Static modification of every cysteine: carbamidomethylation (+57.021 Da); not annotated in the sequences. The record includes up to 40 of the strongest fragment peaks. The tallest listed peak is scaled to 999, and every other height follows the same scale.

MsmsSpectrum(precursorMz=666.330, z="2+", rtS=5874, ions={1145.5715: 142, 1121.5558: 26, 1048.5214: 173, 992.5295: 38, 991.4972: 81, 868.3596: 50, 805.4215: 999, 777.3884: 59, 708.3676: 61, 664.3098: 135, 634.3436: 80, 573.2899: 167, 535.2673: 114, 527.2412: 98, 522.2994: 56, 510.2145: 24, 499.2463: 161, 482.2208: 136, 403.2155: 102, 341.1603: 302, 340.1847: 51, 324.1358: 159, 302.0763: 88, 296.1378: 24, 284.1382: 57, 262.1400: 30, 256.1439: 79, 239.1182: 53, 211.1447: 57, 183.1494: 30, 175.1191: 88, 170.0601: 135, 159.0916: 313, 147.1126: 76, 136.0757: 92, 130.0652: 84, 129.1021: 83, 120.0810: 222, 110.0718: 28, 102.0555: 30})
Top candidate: WPGWPGETVFR
ID confidence: 99%
Modifications: none; Molecular formula: C65H86N16O15; Theoretical neutral mass: 1330.6459 Da; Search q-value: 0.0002; Order not fixed by the main ion series: G6-E7, T8-F10
Identified fragments: y7 (805.4215) | imm W (159.0916) | b3 (341.1603) | imm F (120.0810) | y9 (1048.5214) | y10++ (573.2899) | a4 (499.2463) | y10 (1145.5715) | y7++ (403.2155) | b4 (527.2412) | y1 (175.1191) | y8 (991.4972) | a2 (256.1439) | y6 (708.3676) | b2 (284.1382) | y4 (522.2994) | imm E (102.0555)

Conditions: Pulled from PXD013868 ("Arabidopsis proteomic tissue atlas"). In terms of species, the sample is from Arabidopsis thaliana. Sample details: strain: Columbia-0; genotype: wild type. Digest: trypsin. Acquisition details: instrument Q Exactive HF, fragmentation HCD.